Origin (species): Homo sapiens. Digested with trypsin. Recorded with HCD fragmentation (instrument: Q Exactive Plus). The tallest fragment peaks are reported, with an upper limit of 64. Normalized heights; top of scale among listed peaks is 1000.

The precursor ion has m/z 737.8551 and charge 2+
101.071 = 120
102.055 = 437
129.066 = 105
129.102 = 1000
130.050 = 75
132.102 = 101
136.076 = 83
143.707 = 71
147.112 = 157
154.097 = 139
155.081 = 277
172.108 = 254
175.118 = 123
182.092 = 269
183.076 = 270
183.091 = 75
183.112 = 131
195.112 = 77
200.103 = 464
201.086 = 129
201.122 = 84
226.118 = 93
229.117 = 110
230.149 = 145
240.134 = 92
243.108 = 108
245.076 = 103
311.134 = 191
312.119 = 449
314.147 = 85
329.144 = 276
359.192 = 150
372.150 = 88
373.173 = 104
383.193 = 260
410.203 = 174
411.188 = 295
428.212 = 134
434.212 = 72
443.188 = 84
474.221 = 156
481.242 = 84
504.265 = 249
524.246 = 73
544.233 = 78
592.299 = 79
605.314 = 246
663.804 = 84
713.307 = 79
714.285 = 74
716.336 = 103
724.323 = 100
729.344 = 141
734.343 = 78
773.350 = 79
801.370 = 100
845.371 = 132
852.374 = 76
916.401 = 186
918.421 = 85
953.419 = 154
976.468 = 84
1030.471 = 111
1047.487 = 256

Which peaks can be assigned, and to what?
y1 (132.102), y4 (504.265), y5 (605.314), y6 (734.343), y8 (976.468), y9 (1047.487), y9++ (524.246), b2 (200.103), b3 (329.144), b4 (428.212), y2-H2O (229.117), y6-H2O (716.336), y9-NH3 (1030.471), b2-H2O (182.092), b2-NH3 (183.076), b3-H2O (311.134), b3-NH3 (312.119), b4-H2O (410.203), b4-NH3 (411.188), b5-H2O (481.242), b7-NH3 (724.323), b8-H2O (852.374), b9-H2O (953.419), b12-NH3++ (663.804), a1 (101.071), a2 (172.108), prec-NH3++ (729.344), int AE (201.086), int TK (230.149), int NQ (243.108), int ED (245.076), int ANQ (314.147), int ETK (359.192), int NQE (372.150), int KED (373.173), int ANQE (443.188), int TKED (474.221), immonium E (102.055)

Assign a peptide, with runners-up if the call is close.
QAEVANQETKEDL [secure, 99%]